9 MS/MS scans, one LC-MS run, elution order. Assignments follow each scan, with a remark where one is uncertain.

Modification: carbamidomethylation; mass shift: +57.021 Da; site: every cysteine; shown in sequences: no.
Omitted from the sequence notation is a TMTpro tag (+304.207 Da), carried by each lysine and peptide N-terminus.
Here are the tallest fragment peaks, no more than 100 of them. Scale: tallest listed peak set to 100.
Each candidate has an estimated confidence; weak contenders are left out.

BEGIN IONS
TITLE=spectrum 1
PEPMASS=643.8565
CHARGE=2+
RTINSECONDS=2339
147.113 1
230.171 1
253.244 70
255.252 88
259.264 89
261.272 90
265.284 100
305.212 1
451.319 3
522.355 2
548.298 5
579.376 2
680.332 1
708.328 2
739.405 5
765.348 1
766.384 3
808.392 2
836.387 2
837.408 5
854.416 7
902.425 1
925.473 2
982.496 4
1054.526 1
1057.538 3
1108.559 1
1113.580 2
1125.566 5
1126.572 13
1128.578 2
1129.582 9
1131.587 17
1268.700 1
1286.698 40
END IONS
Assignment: GADCGAK (fairly confident, 90%)
PTMs: only the fixed ones
Calculated monoisotopic mass: 1285.6946 Da
Intensity explained: 13%
Assigned peaks: 305.212 intact tag, 451.319 y1, 522.355 y2, 548.298 b3, 579.376 y3, 680.332 a4, 708.328 b4, 739.405 y4, 765.348 b5, 808.392 a6, 836.387 b6, 837.408 y5-NH3, 925.473 y6, 1286.698 prec

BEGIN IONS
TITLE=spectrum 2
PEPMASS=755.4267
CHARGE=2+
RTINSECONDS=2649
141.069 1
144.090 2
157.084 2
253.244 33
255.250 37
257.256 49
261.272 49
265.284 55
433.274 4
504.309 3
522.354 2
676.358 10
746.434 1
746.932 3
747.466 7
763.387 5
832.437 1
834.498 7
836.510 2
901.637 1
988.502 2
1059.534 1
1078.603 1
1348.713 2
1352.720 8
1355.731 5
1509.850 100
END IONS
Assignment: QAGDSPQAK (fairly confident, 90%)
PTMs: only the fixed ones
Calculated monoisotopic mass: 1508.8444 Da
Intensity explained: 36%
Assigned peaks: 433.274 b1, 504.309 b2, 522.354 y2, 676.358 b4, 747.466 y4, 763.387 b5, 834.498 y5, 988.502 b7, 1059.534 b8, 1509.850 prec

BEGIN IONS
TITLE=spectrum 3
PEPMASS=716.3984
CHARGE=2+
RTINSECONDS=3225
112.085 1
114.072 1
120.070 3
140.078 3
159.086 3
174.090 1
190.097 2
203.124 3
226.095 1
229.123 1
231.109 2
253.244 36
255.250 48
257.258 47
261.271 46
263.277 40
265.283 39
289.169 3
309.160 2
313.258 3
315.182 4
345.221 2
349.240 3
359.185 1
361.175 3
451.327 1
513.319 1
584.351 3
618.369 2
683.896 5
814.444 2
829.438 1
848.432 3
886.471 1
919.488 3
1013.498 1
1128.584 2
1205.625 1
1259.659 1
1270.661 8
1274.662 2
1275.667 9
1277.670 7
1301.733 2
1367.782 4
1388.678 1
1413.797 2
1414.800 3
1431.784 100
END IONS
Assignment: NQATEAIQPR (fairly confident, 90%)
PTMs: only the fixed ones
Calculated monoisotopic mass: 1430.7802 Da
Intensity explained: 24%
Assigned peaks: 513.319 y4, 584.351 y5, 814.444 y7, 848.432 b5, 919.488 b6, 1431.784 prec

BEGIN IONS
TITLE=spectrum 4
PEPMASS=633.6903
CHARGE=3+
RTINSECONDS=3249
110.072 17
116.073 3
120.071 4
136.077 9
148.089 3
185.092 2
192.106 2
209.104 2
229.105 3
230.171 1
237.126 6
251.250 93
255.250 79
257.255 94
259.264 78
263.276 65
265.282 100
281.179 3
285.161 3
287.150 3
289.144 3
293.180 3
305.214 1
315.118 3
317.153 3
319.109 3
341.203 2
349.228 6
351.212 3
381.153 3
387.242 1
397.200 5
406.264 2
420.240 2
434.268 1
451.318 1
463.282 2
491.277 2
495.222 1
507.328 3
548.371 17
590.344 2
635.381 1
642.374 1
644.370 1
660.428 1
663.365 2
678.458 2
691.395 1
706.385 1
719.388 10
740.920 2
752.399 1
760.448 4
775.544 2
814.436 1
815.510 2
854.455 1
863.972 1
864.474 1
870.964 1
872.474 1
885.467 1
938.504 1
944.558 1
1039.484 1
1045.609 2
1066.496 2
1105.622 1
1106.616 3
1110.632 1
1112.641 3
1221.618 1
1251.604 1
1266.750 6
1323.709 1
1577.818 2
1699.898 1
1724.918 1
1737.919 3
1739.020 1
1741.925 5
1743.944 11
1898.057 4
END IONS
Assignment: DAVTYTEHAKR (fairly confident, 90%)
PTMs: only the fixed ones
Calculated monoisotopic mass: 1898.0507 Da
Intensity explained: 6%
Assigned peaks: 110.072 Imm-H, 136.077 Imm-Y, 305.214 intact tag, 420.240 b1, 463.282 a2, 491.277 b2, 590.344 b3, 678.458 y3, 691.395 b4, 815.510 y4, 854.455 b5, 944.558 y5, 1045.609 y6, 1221.618 b8, 1724.918 b10

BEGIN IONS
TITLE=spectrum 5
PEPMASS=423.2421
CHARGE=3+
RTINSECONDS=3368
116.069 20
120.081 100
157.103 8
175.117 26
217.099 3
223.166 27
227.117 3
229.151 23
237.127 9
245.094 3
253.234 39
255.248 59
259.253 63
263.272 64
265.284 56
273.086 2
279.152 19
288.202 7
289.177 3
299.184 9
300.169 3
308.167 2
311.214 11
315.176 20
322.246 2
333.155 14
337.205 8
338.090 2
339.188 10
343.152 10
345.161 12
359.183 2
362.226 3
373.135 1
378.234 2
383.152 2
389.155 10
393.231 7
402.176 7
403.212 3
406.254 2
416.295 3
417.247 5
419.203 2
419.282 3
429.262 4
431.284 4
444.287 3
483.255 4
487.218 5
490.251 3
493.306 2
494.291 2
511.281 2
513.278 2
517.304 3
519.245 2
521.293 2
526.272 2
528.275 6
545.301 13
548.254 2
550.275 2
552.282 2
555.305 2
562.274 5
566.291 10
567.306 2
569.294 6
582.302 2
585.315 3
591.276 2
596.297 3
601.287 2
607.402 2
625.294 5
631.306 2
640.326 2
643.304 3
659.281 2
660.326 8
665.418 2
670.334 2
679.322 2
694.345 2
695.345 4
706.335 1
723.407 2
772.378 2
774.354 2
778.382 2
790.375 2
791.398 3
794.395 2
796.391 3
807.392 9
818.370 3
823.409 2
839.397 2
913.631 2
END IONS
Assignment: RFDQELR (confident, 99%)
PTMs: only the fixed ones
Calculated monoisotopic mass: 1266.7005 Da
Intensity explained: 21%
Assigned peaks: 120.081 Imm-F, 175.117 y1, 288.202 y2, 373.135 int. DQE, 417.247 y3, 528.275 y4-NH3, 545.301 y4, 643.304 y5-NH3, 660.326 y5, 723.407 b3, 790.375 y6-NH3, 807.392 y6

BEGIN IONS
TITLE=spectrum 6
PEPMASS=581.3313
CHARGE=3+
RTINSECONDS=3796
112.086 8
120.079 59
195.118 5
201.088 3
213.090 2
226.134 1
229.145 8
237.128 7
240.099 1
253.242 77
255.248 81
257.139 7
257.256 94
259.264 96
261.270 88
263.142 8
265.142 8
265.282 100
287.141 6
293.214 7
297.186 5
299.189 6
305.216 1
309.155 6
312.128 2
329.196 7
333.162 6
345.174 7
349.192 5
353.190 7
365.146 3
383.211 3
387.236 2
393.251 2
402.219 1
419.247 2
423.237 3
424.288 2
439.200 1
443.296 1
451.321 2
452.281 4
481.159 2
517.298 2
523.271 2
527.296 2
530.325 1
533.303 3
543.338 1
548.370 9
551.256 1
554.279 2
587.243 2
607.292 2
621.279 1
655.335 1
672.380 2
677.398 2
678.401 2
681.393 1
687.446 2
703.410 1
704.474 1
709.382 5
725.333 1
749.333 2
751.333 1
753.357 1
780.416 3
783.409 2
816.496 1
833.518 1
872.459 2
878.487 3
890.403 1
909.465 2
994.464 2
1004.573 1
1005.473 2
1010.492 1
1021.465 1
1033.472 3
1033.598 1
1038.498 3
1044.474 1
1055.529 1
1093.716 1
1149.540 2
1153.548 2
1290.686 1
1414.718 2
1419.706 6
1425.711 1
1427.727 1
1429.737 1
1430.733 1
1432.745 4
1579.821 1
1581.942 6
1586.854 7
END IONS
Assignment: FQEAEERPK (fairly confident, 90%)
PTMs: only the fixed ones
Calculated monoisotopic mass: 1740.9656 Da
Intensity explained: 13%
Assigned peaks: 112.086 Imm-R-NH3, 120.079 Imm-F, 305.216 intact tag, 424.288 a1, 451.321 y1, 452.281 b1, 517.298 y6++, 548.370 y2, 681.393 a3, 687.446 y3-NH3, 704.474 y3, 709.382 b3, 780.416 b4, 816.496 y4-NH3, 833.518 y4, 909.465 b5, 1021.465 b6-NH3, 1033.598 y6, 1038.498 b6, 1290.686 y8

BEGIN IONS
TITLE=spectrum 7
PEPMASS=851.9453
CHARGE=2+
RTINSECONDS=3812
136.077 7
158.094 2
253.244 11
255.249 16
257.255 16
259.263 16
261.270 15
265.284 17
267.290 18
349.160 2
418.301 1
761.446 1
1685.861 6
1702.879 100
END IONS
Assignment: INQTYQQQYGR (tentative, 60%); other (tentative, 40%)
Assigned peaks: 136.077 Imm-Y, 158.094 y1-NH3, 418.301 b1, 761.446 b4, 1702.879 prec

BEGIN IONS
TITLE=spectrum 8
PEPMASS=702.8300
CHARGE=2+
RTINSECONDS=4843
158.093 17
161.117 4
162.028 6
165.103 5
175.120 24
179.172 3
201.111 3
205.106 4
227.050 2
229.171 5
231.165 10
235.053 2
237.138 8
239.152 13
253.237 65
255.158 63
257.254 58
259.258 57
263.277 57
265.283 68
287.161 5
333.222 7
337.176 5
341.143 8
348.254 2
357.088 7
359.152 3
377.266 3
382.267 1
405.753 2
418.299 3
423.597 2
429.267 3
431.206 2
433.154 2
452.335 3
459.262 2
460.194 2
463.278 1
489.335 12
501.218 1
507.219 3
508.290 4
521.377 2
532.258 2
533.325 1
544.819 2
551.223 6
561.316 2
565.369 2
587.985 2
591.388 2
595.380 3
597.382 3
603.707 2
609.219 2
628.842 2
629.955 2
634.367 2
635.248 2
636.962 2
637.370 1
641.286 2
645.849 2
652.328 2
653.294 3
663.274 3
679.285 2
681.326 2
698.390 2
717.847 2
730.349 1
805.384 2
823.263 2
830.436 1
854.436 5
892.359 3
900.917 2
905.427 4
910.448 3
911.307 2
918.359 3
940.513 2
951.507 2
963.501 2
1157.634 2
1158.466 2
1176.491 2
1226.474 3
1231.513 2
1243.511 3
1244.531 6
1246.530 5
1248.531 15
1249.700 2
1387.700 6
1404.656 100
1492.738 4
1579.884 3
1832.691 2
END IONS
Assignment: LFCETCDR (fairly confident, 90%)
PTMs: only the fixed ones
Calculated monoisotopic mass: 1403.6498 Da
Intensity explained: 20%
Assigned peaks: 158.093 y1-NH3, 175.120 y1, 418.299 b1, 433.154 y3-NH3, 551.223 y4, 565.369 b2, 823.263 y6-NH3, 854.436 b4, 1404.656 prec

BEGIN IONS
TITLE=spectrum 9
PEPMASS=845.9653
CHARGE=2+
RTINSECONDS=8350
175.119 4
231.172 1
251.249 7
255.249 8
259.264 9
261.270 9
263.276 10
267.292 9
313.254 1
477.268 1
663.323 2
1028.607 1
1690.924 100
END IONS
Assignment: GDADSLALLGDALR (tentative, 60%); other (tentative, 40%)
Assigned peaks: 175.119 y1, 477.268 b2, 663.323 b4, 1028.607 y10, 1690.924 prec

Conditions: Taxonomy: Cricetulus griseus. Conditions of this sample: run type: fraction series; strain: CHO-K1 GS; material: cells; extract: tryptic peptides, high pH reversed-phase fraction; fraction: fraction 2. Enzyme: trypsin. Analysis was carried out on timsTOF Pro.